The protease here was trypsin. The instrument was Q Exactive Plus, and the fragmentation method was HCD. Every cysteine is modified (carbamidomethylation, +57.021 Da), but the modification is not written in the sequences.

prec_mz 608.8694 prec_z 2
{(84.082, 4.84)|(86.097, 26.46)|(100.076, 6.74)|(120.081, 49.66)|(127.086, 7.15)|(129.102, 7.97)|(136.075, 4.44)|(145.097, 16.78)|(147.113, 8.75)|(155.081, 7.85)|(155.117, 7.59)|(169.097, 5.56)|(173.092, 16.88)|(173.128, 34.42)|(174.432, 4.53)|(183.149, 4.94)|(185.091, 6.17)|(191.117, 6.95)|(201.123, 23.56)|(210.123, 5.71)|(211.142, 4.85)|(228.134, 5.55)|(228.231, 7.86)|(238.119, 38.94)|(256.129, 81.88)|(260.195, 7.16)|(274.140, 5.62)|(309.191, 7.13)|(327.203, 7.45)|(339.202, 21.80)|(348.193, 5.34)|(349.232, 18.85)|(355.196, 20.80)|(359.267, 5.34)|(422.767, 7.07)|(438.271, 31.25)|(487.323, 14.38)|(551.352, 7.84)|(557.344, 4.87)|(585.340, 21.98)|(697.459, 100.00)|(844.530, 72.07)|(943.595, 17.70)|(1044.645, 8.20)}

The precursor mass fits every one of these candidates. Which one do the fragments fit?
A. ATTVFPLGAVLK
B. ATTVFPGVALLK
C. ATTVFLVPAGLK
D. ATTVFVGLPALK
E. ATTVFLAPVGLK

The answer is A. How many b and y ions does each candidate match? 12 for A, 10 for B, 10 for C, 10 for D and 10 for E.

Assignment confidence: high, 99%
Annotated peaks: 147.113 (y1), 260.195 (y2), 359.267 (y3), 487.323 (y5), 697.459 (y7), 349.232 (y7(2+)), 844.530 (y8), 422.767 (y8(2+)), 943.595 (y9), 1044.645 (y10), 173.092 (b2), 274.140 (b3), 129.102 (y1-H2O), 155.081 (b2-H2O), 256.129 (b3-H2O), 355.196 (b4-H2O), 145.097 (a2), 173.128 (int(TV-CO)), 183.149 (int(PL-CO)), 201.123 (int(TV)), 211.142 (int(PL)), 228.134 (int(GAV)), 339.202 (int(PLGA)), 348.193 (int(TVF)), 438.271 (int(PLGAV)), 551.352 (int(PLGAVL)), 84.082 (imm K-NH3), 86.097 (imm L/I), 120.081 (imm F)